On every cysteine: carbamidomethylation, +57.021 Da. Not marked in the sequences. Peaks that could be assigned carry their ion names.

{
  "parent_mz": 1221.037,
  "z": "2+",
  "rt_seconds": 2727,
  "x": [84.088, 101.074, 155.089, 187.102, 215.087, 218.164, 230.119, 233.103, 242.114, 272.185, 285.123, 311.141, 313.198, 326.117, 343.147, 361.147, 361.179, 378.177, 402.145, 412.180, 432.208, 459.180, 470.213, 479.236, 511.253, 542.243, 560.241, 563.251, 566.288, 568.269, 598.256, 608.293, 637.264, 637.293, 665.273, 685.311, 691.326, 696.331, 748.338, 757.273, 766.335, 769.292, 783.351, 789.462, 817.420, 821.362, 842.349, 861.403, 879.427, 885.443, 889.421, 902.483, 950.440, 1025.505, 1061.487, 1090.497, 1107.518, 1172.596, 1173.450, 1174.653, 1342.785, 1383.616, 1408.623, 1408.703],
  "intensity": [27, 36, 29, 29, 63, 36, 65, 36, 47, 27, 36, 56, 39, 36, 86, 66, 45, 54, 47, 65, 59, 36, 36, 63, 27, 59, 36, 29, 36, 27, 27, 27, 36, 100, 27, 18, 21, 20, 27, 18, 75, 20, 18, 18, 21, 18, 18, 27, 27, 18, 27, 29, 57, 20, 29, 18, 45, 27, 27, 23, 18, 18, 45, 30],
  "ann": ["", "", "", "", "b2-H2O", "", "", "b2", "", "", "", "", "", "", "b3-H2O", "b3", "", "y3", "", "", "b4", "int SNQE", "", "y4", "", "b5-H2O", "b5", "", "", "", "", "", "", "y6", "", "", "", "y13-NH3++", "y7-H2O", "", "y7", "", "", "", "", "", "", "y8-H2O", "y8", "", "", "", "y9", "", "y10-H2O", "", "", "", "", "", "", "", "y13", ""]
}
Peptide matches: {"MTQAQMTQLSNQEALEASTCAK": 0.99}
Modified residues: only the fixed ones
Chemical formula: C97H165N29O38S3
Theoretical neutral mass: 2440.1032 Da
Bond coverage: 11 of 21
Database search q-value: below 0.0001
Measured neutral mass: 2440.059 Da
Order not shown by the fragments: M1-T2, M6-L9, S10-E13, A17-S18, C20-K22

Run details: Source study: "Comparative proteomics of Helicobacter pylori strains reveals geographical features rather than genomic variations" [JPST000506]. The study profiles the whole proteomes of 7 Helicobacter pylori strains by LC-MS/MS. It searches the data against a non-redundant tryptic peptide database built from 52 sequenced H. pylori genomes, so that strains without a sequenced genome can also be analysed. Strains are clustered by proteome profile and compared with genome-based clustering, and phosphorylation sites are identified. The sample: organism: Helicobacter pylori. Peptides were produced with trypsin as the protease.